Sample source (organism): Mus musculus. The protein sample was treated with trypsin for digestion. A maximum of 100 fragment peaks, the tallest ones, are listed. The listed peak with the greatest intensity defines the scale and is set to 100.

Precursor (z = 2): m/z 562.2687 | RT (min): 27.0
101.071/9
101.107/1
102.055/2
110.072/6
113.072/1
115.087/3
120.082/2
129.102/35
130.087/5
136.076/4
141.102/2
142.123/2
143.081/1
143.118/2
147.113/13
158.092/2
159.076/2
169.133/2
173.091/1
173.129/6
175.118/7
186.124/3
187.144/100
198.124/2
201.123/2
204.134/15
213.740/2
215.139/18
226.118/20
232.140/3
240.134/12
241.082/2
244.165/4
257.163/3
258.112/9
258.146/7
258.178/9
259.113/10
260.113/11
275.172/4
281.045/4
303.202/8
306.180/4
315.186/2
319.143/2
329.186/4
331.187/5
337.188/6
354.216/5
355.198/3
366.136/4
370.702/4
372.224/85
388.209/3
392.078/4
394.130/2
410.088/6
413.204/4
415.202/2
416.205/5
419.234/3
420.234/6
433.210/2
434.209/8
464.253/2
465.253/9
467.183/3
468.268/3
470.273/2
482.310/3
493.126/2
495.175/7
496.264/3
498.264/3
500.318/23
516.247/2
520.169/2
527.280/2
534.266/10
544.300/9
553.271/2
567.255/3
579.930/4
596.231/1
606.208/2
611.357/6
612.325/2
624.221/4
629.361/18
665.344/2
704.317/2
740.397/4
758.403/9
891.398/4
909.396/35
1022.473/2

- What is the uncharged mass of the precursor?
  1122.523 Da, the result of (m/z minus 1.00728) times 2.

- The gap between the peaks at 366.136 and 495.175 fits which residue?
  They sit 129.039 apart, and that matches glutamate (E) (residue mass 129.043).

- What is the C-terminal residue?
  K, that is, lysine.

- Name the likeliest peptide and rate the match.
  TLC[Trioxidation]EEKPQK
Estimated probability: 90%

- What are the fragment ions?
  101.071: imm(Q) | 101.107: imm(K) | 102.055: imm(E) | 129.102: y1-H2O | 130.087: y1-NH3 | 147.113: y1 | 187.144: a2 | 198.124: internal PQ-CO | 215.139: b2 | 226.118: internal PQ | 257.163: y2-H2O | 258.146: y2-NH3 | 275.172: y2 | 281.045: internal C[Trioxidation]E | 306.180: y5-H2O^2 | 315.186: y5^2 | 354.216: y3-H2O | 355.198: y3-NH3 | 366.136: b3 | 370.702: y6-H2O^2 | 372.224: y3 | 392.078: internal C[Trioxidation]EE-H2O | 394.130: internal LC[Trioxidation]E | 410.088: internal C[Trioxidation]EE | 467.183: a4 | 482.310: y4-H2O | 495.175: b4 | 500.318: y4 | 606.208: b5-H2O | 624.221: b5 | 629.361: y5 | 740.397: y6-H2O | 758.403: y6 | 909.396: y7 | 1022.473: y8